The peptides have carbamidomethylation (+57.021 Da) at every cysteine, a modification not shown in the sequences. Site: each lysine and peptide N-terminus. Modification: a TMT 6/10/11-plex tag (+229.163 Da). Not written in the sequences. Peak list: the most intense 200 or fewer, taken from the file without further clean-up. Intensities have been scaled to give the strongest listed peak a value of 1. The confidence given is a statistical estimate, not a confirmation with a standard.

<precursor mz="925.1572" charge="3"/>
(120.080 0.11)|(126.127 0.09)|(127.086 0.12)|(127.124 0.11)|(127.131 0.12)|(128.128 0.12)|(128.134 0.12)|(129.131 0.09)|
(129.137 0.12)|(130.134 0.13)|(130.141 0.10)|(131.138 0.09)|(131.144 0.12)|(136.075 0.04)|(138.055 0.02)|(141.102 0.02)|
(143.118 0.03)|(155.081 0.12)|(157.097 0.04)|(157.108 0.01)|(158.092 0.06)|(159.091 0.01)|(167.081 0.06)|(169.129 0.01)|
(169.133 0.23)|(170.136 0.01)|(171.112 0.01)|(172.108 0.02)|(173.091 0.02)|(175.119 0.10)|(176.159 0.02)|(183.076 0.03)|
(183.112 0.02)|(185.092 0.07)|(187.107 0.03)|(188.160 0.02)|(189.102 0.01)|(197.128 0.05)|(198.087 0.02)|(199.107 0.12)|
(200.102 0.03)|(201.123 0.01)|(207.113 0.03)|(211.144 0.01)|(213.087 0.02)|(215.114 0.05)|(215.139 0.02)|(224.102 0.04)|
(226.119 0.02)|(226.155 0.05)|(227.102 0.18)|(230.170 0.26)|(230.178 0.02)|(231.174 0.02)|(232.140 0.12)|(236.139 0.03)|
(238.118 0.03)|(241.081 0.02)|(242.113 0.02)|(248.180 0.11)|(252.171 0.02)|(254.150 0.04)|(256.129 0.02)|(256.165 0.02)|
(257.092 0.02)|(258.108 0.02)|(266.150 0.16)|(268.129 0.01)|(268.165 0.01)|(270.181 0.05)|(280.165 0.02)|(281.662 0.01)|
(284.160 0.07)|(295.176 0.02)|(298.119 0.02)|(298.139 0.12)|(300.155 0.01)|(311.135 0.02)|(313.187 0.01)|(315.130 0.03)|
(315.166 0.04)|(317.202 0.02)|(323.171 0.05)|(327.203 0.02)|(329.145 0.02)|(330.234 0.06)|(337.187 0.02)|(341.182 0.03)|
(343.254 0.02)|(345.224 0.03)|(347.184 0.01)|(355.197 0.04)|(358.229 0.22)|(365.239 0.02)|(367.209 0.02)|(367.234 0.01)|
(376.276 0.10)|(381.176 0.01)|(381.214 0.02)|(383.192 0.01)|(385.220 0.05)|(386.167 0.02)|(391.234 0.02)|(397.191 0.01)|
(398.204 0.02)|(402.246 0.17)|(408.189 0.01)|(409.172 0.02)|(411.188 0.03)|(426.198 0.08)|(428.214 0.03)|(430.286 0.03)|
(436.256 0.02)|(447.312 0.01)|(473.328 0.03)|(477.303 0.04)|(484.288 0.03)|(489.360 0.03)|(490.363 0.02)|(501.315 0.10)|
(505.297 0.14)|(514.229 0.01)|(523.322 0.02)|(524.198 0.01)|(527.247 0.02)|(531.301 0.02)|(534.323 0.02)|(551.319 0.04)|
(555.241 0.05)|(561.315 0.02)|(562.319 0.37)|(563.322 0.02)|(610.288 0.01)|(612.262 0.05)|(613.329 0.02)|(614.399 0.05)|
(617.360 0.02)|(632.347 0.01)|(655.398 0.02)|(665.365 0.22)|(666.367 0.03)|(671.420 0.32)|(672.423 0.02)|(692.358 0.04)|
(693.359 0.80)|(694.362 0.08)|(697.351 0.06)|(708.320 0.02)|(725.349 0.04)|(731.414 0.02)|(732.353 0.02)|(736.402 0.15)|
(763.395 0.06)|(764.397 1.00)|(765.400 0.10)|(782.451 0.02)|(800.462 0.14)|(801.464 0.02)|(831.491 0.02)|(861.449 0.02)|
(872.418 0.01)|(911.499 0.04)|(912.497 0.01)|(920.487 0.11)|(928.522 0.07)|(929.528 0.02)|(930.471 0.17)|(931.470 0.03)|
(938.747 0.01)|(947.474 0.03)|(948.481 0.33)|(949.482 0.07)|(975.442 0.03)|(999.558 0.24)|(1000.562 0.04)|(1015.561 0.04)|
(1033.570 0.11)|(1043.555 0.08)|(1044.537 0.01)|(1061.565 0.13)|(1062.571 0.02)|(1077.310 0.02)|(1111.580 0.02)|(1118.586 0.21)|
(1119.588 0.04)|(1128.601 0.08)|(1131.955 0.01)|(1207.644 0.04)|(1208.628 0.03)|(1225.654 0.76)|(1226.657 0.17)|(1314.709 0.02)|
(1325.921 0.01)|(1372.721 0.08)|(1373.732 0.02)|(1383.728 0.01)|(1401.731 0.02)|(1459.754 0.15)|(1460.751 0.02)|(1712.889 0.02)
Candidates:
  QFGMAPSIGPVSFPEAQEGLVGIGR: very strong
Mods: only the fixed ones; Elemental formula: C122[13C]4H198N31[15N]O36S; Share of listed intensity explained: 85%; Backbone bonds with an ion: 23 of 24; Protein: Mitochondrial inner membrane m-AAA protease component paraplegin (Spg7, Q7TT47); Position in protein: 664-688; Organism: Rattus norvegicus
Fragment matches:
120.08: immonium F
126.13: reporter ion
127.09: internal-GP-CO
127.12: reporter ion
127.13: reporter ion
128.13: reporter ion
128.13: reporter ion
129.13: reporter ion
129.14: reporter ion
130.13: reporter ion
130.14: reporter ion
131.14: reporter ion
131.14: reporter ion
143.12: internal-IG-CO
155.08: internal-GP
157.10: internal-VG
157.11: y1-H2O
158.09: y1-NH3
167.08: internal-PS-H2O
169.13: internal-PV-CO
170.14: internal-PV-CO isotope
171.11: internal-IG
172.11: internal-AQ-CO
175.12: y1
183.11: internal-SI-H2O
185.09: internal-PS
187.11: internal-VS
197.13: internal-PV
199.11: internal-PE-CO
200.10: internal-AQ
201.12: internal-SI
215.11: y2-NH3
227.10: internal-PE
230.17: cleaved tag
231.17: cleaved tag isotope
232.14: y2
238.12: internal-APS-H2O
254.15: internal-GPV
256.13: internal-APS
258.11: internal-QE
266.15: internal-PVS-H2O
268.17: internal-IGP
270.18: internal-GLV
284.16: internal-PVS
298.14: internal-PEA
300.16: internal-EGL
311.14: internal-EAQ-H2O
315.13: internal-QEG
327.20: internal-GLVG
329.15: internal-EAQ
330.23: a1
341.18: internal-GPVS
345.22: y3
355.20: internal-PSIG
358.23: b1
367.23: internal-IGPV
385.22: y4-NH3
386.17: internal-AQEG
402.25: y4
426.20: internal-PEAQ
428.21: internal-QEGL
477.30: a2
484.29: y5-NH3
501.32: y5
505.30: b2
534.32: a3
551.32: internal-PSIGPV
555.24: internal-PEAQE
562.32: b3
563.32: b3 isotope
612.26: internal-PEAQEG
613.33: y12++
614.40: y6
665.37: a4
666.37: a4 isotope
671.42: y7
672.42: y7 isotope
693.36: b4
694.36: b4 isotope
736.40: a5
764.40: b5
765.40: b5 isotope
782.45: y8-H2O
800.46: y8
801.46: y8 isotope
861.45: b6
911.50: y9-NH3
912.50: y9-NH3 isotope
920.49: a7
928.52: y9
929.53: y9 isotope
930.47: b7-H2O
931.47: b7-H2O isotope
948.48: b7
949.48: b7 isotope
999.56: y10
1000.56: y10 isotope
1033.57: a8
1043.56: b8-H2O
1044.54: b8-NH3
1061.57: b8
1062.57: b8 isotope
1111.58: y11-NH3
1118.59: b9
1119.59: b9 isotope
1128.60: y11
1207.64: y12-H2O
1208.63: y24++
1225.65: y12
1226.66: y12 isotope
1314.71: b11
1372.72: y13
1373.73: y13 isotope
1383.73: b12-H2O
1401.73: b12
1459.75: y14
1460.75: y14 isotope
1712.89: y17

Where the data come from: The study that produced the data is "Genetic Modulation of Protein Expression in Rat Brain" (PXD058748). Taxon: Rattus norvegicus. Sample details: material: whole brain. Protein cleavage by trypsin. How were the spectra acquired? On Orbitrap Fusion, using HCD.